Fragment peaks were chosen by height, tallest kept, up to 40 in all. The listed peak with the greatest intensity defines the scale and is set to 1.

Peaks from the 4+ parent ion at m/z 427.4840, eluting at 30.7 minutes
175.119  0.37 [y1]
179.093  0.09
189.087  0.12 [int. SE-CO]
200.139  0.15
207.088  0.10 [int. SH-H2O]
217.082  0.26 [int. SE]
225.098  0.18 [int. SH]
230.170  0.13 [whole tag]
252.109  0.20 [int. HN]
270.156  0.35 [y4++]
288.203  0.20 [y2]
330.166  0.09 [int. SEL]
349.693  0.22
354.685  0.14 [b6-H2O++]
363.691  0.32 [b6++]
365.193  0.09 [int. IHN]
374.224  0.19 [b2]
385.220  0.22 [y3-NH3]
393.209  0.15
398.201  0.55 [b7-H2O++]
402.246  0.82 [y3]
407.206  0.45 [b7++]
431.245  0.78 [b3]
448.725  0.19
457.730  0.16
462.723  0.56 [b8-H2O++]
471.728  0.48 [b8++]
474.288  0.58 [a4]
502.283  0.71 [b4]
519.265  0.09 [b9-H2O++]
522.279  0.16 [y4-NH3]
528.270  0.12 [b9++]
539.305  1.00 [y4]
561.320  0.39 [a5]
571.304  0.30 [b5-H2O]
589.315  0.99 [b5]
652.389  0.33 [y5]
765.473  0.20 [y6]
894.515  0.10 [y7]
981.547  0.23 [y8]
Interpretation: [TMT6plex]-SGGASHSELIHNLR, very high, 99%
Formula: C69[13C]4H120N23[15N]O23
Calculated mass: 1705.9063 Da
Matched intensity: 92%
Taxon: Mus musculus
Order not fixed by the main ion series: S1-G2

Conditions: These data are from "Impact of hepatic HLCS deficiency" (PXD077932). The sample originates from Mus musculus. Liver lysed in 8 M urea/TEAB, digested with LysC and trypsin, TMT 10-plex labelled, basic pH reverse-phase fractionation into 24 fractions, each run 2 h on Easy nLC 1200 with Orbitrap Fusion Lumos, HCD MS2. Sample conditions: run type: fraction series; material: liver; genotype: Hlcs floxed; time: 24 h fasted; tmt mix: eGFP-injected control and iCre-injected Hlcs liver knockout; fraction: 17. The peptides result from digestion with trypsin. Fragmentation was carried out by HCD, with Orbitrap Fusion Lumos as the instrument.